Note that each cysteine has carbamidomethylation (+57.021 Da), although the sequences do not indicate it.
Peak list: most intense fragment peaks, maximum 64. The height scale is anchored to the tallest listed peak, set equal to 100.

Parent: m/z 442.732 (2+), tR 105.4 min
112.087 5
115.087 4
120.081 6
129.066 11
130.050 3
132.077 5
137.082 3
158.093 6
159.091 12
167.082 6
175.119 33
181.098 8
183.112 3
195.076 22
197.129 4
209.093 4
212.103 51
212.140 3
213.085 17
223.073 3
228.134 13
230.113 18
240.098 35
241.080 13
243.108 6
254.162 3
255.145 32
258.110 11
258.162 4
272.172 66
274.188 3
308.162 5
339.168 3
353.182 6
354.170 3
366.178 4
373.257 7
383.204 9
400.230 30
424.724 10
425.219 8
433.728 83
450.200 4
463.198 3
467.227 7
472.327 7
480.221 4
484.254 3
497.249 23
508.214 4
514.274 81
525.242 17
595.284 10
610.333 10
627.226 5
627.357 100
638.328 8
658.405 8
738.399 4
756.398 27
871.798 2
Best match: QELNQPR
Reliability: 0.99
Other possibilities: n/a
Modifications: none; Monoisotopic mass: 883.4512 Da; Explained intensity: 69%; Cleavages seen: 6 of 6; Protein match: Plasma serine protease inhibitor (SERPINA5, P05154); Taxon: Homo sapiens; Neutral mass: 883.449 Da; Stretches of unproven order: none
Annotation:
- 627.357: y5+
- 433.728: prec-H2O++
- 514.274: y4+
- 272.172: y2+
- 240.098: b2-H2O+
- 175.119: y1+
- 255.145: y2-NH3+
- 400.230: y3+
- 756.398: y6+
- 497.249: y4-NH3+
- 230.113: a2+
- 241.080: b2-NH3+
- 228.134: int. LN
- 258.110: b2+
- 610.333: y5-NH3+
- 595.284: b5-H2O+
- 383.204: y3-NH3+
- 467.227: b4-H2O+
- 353.182: b3-H2O+
- 243.108: int. NQ
- 158.093: y1-NH3+
- 112.087: imm(R-NH3)
- 254.162: y2-H2O+
- 354.170: b3-NH3+

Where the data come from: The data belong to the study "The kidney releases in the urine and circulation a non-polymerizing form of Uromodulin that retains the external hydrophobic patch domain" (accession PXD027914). The biological material was derived from Homo sapiens. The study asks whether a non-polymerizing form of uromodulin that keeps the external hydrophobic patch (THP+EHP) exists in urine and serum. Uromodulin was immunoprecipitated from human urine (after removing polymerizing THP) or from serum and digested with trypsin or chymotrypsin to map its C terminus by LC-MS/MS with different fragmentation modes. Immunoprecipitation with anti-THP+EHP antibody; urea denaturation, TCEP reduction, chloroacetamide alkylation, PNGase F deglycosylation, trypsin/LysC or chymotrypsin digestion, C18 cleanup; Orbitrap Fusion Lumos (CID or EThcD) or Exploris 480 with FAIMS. Sample details: material: urine; method: Orbitrap Exploris 480, FAIMS 3 compensation voltages, 180 min gradient. Digestion protease: trypsin. Fragmented by HCD.